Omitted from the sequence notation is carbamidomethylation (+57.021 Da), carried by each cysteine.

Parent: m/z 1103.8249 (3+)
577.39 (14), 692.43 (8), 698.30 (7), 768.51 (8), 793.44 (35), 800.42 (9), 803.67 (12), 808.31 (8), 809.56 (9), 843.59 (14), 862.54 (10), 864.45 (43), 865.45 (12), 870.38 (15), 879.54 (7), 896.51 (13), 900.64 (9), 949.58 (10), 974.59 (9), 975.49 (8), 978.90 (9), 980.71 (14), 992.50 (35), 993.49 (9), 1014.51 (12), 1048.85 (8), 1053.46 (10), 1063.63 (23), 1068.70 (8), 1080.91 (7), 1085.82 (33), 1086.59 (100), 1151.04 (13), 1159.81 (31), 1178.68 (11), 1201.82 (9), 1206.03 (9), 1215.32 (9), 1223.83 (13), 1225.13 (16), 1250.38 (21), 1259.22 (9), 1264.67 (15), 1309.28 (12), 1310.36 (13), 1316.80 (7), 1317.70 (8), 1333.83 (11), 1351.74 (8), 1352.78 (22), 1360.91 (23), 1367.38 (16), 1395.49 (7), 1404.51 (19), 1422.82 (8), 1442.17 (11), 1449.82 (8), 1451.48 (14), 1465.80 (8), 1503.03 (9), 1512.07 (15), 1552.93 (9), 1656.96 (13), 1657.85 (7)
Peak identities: {"y5": 577.39, "y6": 692.43, "y7": 793.44, "y8": 864.45, "y9": 992.50, "y10": 1063.63, "y12": 1264.67, "y14": 1465.80, "y26^2": 1360.91, "y27^2": 1404.51, "y29^2": 1512.07, "b9": 862.54, "b12": 1178.68, "b14": 1422.82, "b16": 1656.96, "b17^2": 879.54, "b23^2": 1159.81, "b24^2": 1223.83, "b25^2": 1259.22, "b27^2": 1367.38, "b20-H2O^2": 1014.51, "y8 isotope": 865.45, "y9 isotope": 993.49, "b16 isotope": 1657.85}
Interpretation: TSVNTSSNATSKDESFTSNSSNAQATDSVSER (prob. 99%)
Formula: C129H209N41O61; Mass error: +0.5 ppm; Intensity explained: 43%; Bond coverage: 16 of 31; Measured neutral mass: 3308.453 Da; Specificity: one end was not made by the enzyme; Residues whose order the peaks leave open: T1-V3, N4-T5, S7-A9, T10-K12, D13-E14, S15-F16, N19-S20, S21-N22, S28-R32

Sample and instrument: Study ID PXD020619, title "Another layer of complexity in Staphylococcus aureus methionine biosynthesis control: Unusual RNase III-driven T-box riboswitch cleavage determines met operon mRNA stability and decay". The sample analysed here came from Staphylococcus aureus subsp. aureus str. Newman. Sample details: strain: Newman; material: cells; medium: chemically defined medium without methionine; treatment: methionine addition after methionine deprivation; dose: 10 mM methionine. Digest: trypsin. Fragment tolerance: 0.5 m/z.